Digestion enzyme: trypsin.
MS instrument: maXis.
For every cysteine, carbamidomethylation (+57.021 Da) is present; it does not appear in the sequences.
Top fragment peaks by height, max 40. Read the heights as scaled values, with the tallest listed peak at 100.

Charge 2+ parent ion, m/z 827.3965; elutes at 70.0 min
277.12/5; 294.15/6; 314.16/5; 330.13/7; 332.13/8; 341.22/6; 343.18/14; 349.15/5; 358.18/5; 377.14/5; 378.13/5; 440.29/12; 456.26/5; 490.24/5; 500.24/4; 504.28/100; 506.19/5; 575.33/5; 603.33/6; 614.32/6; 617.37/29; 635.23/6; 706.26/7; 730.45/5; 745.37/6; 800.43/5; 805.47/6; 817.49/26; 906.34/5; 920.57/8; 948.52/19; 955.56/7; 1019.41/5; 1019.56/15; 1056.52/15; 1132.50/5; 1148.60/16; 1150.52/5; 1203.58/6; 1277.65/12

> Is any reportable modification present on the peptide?
Yes. Modification list: oxidation on M14.

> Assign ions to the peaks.
mz,ion
294.15,y2
504.28,y4
617.37,y5
730.45,y6
817.49,y7
948.52,y8
1019.56,y9
1148.60,y10
1277.65,y11
377.14,b4
506.19,b5
635.23,b6
706.26,b7
277.12,y2-NH3
440.29,y4-CH4SO
955.56,y9-CH4SO
906.34,b9-H2O
1019.41,b10-H2O
1132.50,b11-H2O
349.15,a4
330.13,internal EEA
358.18,internal PIM[Oxidation]

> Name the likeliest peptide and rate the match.
DGGFEEAMSLLPIM[Oxidation]K, 99%